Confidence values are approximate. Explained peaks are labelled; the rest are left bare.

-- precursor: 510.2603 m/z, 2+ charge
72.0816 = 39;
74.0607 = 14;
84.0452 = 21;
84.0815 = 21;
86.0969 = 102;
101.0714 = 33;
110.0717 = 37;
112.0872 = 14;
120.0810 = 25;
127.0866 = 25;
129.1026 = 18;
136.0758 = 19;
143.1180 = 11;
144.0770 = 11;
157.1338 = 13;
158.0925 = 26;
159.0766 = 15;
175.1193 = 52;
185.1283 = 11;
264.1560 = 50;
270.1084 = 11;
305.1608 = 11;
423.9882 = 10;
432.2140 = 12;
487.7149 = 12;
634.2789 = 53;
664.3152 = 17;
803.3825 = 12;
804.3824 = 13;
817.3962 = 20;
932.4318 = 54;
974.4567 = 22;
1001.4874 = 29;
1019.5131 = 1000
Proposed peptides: no reliable match
Neutral mass: 1018.506 Da

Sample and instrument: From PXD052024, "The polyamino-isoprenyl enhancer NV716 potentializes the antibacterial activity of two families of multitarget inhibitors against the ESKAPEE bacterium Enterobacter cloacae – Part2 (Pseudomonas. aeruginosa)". The specimen is from Pseudomonas aeruginosa BWHPSA046. Recorded for this sample: strain: PAO1; material: total cell lysate; extract: streptavidin enrichment of desthiobiotin-clicked proteins. Proteolytic enzyme: trypsin. Data were collected on Q Exactive Plus. Where isotope peaks gave a fragment's charge, it was converted to its singly charged m/z.